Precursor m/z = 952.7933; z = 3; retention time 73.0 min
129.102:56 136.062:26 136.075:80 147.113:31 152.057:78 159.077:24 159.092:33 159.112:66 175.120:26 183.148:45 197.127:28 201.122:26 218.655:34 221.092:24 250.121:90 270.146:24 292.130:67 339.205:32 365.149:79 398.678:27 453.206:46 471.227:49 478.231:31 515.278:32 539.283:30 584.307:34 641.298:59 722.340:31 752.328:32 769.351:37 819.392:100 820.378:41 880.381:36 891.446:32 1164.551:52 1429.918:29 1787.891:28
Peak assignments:
- y1 +K, 147.113
- y2 +C, 250.121
- y3 +D, 365.149
- y4 +L, 478.231
- y5 +Y, 641.298
- y6 +Q, 769.351
- y1-H2O, 129.102
- y6-NH3, 752.328
- y7-NH3, 880.381
- b7-H2O, 584.307
- a2, 159.112
- int(SA), 159.077
- int(GY), 221.092
- int(QY), 292.130
- immonium Y, 136.075
Sequence: SVGSSALVGYAATDIDANGPLQQYLDCK
P(correct): 0.90
Modified residues: none; Molecular formula: C123H194N32O44S; Error: -2.3 ppm; Cleavages seen: 6 of 27; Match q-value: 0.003; Taxon: Planoprotostelium fungivorum

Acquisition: For digestion, trypsin was used. Instrument = Q Exactive HF.